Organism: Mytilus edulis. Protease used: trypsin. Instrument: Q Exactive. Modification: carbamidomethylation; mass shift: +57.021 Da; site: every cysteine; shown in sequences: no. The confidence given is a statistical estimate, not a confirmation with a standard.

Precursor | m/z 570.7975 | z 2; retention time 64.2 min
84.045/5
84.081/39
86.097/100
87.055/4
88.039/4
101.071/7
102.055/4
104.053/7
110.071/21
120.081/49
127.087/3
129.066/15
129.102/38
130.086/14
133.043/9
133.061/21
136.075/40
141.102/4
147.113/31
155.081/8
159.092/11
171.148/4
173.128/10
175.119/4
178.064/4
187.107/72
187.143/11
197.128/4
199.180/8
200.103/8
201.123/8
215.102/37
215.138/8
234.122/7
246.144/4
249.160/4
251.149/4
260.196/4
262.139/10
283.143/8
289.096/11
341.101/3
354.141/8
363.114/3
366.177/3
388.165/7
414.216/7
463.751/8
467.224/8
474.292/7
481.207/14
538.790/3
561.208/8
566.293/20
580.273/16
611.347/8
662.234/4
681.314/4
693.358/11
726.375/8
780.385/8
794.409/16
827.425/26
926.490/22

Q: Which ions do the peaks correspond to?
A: 86.097: imm L/I, 187.107: a2, 84.081: imm K-17, 129.102: y1-18, 215.102: b2, 147.113: y1, 827.425: y7, 926.490: y8, 110.071: imm H, 130.086: y1-17, 262.139: y2, 173.128: int(VT-28), 463.751: y8^2+, 354.141: int(TDH), 201.123: int(VT), 467.224: int(TDHL), 611.347: y5, 726.375: y6, 780.385: b7, 414.216: y7^2+, 474.292: y4, 88.039: a1, 251.149: int(HL), 366.177: int(DHL)

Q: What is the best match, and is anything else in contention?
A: DVVTDHLVDK
Reliability: very high, 99%